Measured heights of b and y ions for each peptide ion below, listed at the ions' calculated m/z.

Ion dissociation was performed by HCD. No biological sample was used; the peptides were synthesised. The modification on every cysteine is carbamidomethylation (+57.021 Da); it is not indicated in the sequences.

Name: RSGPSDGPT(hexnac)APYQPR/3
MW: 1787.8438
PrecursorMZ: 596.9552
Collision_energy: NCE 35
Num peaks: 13
175.119 8 y1
244.140 4 b2
272.172 17 y2
301.162 4 b3
329.151 1 b7++
330.677 14 y5++
400.230 7 y3
485.247 5 b5
563.294 12 y4
600.274 100 b6
657.295 20 b7
660.346 75 y5
731.383 15 y6

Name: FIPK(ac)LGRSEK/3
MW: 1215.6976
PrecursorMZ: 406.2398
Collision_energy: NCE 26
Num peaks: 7
147.113 1 y1
261.160 5 b2
430.253 4 y7++
478.780 100 y8++
576.310 4 y5
689.394 12 y6
859.500 5 y7

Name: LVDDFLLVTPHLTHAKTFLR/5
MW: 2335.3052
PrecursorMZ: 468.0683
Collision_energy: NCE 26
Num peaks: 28
175.119 3 y1
213.160 34 b2
288.203 1 y2
328.187 5 b3
368.229 3 y6++
408.572 35 y10+++
436.759 1 y7++
440.923 84 y11+++
443.214 24 b4
474.605 43 y12+++
487.283 6 y8++
507.628 23 y13+++
536.319 10 y4
543.825 12 y9++
545.323 45 y14+++
583.017 4 y15+++
590.282 31 b5
612.354 33 y10++
660.880 100 y11++
664.414 6 y5
703.366 11 b6
711.404 56 y12++
735.451 5 y6
760.938 19 y13++
817.480 5 y14++
872.510 2 y7
973.558 7 y8
1086.642 4 y9